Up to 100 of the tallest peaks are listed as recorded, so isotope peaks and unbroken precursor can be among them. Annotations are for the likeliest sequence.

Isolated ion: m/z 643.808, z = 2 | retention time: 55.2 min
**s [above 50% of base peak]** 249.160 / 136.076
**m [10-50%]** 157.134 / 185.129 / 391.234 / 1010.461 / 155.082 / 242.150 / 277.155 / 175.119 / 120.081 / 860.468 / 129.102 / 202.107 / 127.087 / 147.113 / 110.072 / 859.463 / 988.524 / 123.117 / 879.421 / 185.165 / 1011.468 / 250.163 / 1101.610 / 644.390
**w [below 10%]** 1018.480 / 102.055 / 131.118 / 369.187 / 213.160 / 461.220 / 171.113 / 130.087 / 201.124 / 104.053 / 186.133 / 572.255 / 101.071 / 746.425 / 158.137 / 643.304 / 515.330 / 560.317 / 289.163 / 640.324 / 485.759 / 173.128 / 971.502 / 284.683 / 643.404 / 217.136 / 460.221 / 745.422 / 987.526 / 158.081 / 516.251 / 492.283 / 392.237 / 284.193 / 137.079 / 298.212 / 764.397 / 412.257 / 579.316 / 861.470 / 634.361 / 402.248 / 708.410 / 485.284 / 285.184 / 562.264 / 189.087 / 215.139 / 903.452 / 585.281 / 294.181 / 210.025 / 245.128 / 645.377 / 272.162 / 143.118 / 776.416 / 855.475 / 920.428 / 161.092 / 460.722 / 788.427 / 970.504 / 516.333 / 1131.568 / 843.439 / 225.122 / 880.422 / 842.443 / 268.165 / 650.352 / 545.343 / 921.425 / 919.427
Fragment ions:
  249.160 a2
  136.076 immonium Y
  391.234 y3
  1010.461 y9
  277.155 b2
  120.081 immonium F
  129.102 y1-H2O
  147.113 y1
  879.421 y8
  1011.468 y9 M+1
  250.163 a2 M+1
  130.087 y1-NH3
  104.053 immonium M
  492.283 y4
  392.237 y3 M+1
  137.079 immonium Y M+1
  764.397 y7
  579.316 y5
  294.181 y2
  880.422 y8 M+1
  650.352 y6
Top hit: YIMDNASTPFK
Posterior probability: 99%
PTMs: none | Calculated monoisotopic mass: 1285.6013 Da | Intensity explained: 39% | Bond coverage: 9 of 10 | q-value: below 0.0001 | Protein's organism: Ectocarpus siliculosus | Neutral mass: 1285.601 Da
Likely co-fragmented peptide: AILQNTELLNR/2 at m/z 642.87, with y1 175.119, b2 185.129, y2 289.163, b3 298.212, y3 402.248, y4 515.330, y6 745.422, y7 859.463, y8 987.526

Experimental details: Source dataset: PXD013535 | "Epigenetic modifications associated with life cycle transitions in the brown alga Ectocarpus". The biological material was derived from Ectocarpus siliculosus. Recorded for this sample: strain: Ec32; material: histones from isolated nuclei; extract: acid-extracted histones, SDS-PAGE gel band, protease digest. Proteins were proteolysed with trypsin. Fragmentation was carried out by HCD, with Q Exactive HF-X as the instrument.